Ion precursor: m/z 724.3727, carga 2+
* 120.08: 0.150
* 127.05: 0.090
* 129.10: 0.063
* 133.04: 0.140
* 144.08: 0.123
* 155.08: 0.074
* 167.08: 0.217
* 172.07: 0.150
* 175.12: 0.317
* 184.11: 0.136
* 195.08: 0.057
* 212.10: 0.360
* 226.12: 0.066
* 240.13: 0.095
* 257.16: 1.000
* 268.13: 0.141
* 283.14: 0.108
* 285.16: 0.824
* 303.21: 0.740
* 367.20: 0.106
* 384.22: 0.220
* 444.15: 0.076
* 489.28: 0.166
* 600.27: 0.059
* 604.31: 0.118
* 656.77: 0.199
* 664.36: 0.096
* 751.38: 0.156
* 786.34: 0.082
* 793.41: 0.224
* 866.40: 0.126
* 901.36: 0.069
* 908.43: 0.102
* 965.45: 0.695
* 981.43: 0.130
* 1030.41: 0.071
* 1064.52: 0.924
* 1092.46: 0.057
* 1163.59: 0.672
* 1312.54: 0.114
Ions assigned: 144.08 -> a1 | 172.07 -> b1 | 175.12 -> y1 | 257.16 -> a2 | 268.13 -> b2-NH3 | 285.16 -> b2 | 367.20 -> b3-NH3 | 384.22 -> b3 | 664.36 -> y6 | 793.41 -> y7 | 908.43 -> y8 | 965.45 -> y9 | 1064.52 -> y10 | 1163.59 -> y11
Peptide call: (cam)-NLVVGDETTSSLR [likely, 70%]

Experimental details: Sampled organism(s): Homo sapiens. Recorded for this sample: material: intervertebral disc; extract: 4M guanidine hydrochloride extract, tryptic peptides; fraction: high pH reversed-phase fraction 2. Enzyme: trypsin. Data were collected with HCD fragmentation on Orbitrap Fusion Lumos.